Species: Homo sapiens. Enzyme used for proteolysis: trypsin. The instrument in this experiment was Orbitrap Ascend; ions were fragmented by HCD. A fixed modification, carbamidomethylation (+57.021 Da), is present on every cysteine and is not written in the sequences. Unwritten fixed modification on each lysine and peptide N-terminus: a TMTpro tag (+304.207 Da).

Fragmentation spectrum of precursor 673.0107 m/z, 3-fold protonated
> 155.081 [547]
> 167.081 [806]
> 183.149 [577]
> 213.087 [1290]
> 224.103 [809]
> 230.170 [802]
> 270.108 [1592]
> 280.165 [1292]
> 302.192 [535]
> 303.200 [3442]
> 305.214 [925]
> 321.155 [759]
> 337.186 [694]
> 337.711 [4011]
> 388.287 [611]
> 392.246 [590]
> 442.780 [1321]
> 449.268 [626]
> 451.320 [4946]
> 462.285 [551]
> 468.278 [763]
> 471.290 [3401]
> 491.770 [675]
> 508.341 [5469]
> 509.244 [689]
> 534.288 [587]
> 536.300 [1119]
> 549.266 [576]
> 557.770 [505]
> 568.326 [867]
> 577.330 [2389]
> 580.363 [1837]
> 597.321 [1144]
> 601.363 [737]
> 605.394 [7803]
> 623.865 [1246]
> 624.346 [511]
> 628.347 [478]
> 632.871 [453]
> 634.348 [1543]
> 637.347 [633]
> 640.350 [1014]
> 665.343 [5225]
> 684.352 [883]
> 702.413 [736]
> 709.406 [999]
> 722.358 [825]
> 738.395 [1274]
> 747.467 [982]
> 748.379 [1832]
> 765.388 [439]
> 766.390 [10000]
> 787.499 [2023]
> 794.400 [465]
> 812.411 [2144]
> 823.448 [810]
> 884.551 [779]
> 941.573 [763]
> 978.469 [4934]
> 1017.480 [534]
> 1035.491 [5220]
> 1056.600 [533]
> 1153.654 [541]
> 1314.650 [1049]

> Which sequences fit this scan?
SGSETPDGPLS[Phospho]PGK
Estimated probability: 99%

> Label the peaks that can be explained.
int. GP (155.081); int. PD (213.087); int. PDG (270.108); y3++ (303.200); cleaved tag (305.214); y4-H3PO4++ (337.711); b1+ (392.246); y6-H3PO4++ (442.780); b2+ (449.268); y1+ (451.320); y7-H3PO4++ (471.290); y6++ (491.770); y2+ (508.341); b3+ (536.300); y9-H3PO4++ (577.330); y3+ (605.394); a4+ (637.347); p-H3PO4+++ (640.350); b4+ (665.343); a5+ (738.395); b5-H2O+ (748.379); b5+ (766.390); y5-H3PO4+ (787.499); y6-H3PO4+ (884.551); y7-H3PO4+ (941.573); b7+ (978.469); b8-H2O+ (1017.480); b8+ (1035.491); y8-H3PO4+ (1056.600); y9-H3PO4+ (1153.654); b11-H3PO4+ (1314.650)

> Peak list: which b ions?
b1, b2, b3, b4, b5, b7 and b8.